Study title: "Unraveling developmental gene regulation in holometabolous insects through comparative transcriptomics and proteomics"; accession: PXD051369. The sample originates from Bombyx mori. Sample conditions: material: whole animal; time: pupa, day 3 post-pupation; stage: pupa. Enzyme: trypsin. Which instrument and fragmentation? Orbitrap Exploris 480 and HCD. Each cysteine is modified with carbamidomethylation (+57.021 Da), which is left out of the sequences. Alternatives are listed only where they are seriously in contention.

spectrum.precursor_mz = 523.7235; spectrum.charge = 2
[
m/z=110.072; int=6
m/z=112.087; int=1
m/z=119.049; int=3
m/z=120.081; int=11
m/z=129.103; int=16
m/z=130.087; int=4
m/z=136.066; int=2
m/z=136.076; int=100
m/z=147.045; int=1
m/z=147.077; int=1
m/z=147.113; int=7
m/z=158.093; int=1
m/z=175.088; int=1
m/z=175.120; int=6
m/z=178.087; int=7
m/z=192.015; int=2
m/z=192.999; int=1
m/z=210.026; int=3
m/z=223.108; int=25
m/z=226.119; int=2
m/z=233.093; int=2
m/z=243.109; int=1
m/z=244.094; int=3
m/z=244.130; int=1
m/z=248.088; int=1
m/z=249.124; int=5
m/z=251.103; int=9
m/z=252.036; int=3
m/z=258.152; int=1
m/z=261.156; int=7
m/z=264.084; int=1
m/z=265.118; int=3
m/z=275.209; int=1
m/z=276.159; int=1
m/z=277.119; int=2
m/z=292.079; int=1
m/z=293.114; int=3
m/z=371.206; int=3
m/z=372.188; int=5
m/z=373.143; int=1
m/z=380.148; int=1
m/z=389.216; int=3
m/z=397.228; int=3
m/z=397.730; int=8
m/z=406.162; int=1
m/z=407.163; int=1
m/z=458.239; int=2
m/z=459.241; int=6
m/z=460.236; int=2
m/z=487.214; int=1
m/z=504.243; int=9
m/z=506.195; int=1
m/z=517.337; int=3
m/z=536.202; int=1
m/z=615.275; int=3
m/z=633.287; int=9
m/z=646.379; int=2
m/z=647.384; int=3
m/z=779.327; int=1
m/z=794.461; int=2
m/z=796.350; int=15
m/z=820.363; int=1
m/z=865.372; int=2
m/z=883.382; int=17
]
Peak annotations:
147.113	y1
261.156	y2
389.216	y3
504.243	y4
633.287	y5
796.350	y6
883.382	y7
251.103	b2
129.103	y1-18
130.087	y1-17
244.130	y2-17
371.206	y3-18
372.188	y3-17
487.214	y4-17
615.275	y5-18
779.327	y6-17
865.372	y7-18
233.093	b2-18
223.108	a2
243.109	QN internal
244.094	DQ internal
265.118	YE-28 internal
293.114	YE internal
380.148	SYE internal
536.202	YEDQ internal
136.076	immonium Y
First choice: YSYEDQNK
Confidence: 99%
Chemical formula: C45H63N11O18
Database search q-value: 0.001
Stretches of unproven order: none